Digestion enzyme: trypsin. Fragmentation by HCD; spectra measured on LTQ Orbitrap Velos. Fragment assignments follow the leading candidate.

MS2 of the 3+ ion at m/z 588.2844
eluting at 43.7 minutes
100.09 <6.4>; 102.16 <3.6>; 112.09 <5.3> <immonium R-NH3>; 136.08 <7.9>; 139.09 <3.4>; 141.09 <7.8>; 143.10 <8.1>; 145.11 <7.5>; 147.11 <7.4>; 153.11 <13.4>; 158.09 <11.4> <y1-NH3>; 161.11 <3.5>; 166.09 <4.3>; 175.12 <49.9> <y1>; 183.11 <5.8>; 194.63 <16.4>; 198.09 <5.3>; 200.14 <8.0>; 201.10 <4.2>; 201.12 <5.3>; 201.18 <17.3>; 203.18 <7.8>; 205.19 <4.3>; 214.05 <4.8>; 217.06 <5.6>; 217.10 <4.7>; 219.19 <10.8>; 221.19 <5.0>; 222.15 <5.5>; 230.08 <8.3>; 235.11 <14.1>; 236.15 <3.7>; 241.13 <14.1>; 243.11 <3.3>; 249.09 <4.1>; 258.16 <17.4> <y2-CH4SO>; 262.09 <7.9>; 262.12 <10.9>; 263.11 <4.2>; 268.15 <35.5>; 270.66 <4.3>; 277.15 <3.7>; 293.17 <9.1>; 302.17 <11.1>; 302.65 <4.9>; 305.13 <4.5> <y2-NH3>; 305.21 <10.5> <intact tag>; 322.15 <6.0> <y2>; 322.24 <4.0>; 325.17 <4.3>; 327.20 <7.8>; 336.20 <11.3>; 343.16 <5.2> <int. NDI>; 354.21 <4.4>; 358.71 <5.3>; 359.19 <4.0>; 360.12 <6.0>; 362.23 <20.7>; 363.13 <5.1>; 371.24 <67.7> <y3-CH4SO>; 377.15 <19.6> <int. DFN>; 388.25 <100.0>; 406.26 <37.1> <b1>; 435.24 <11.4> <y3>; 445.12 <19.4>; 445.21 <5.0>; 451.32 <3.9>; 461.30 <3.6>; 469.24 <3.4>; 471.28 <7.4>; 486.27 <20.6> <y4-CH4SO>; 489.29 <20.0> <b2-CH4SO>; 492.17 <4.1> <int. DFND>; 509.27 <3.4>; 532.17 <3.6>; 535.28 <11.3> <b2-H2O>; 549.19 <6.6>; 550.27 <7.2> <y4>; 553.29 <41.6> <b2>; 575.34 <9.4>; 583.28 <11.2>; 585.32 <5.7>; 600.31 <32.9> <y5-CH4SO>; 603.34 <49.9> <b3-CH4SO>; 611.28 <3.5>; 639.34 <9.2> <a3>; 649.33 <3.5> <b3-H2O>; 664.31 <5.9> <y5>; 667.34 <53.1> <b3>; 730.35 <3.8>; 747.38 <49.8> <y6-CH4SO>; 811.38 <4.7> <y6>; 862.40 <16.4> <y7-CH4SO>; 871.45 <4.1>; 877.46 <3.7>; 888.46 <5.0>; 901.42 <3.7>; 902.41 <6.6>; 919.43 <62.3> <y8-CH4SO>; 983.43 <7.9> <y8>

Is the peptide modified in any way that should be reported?
Yes. On the peptide: an iTRAQ 8-plex tag on the N-terminus, oxidation on M2 and oxidation on M11.

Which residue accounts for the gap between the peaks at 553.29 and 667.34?
gap=114.05; residue=asparagine (N); residue mass=114.04

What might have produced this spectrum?
(itraq8)-TM(ox)NLGDFNDIM(ox)R
How sure: very high

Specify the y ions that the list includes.
y1, y2, y3, y4, y5, y6 and y8.

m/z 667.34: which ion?
At m/z 667.34 the ion is b3, which denotes the first 3 residues (TMN), charge 1+.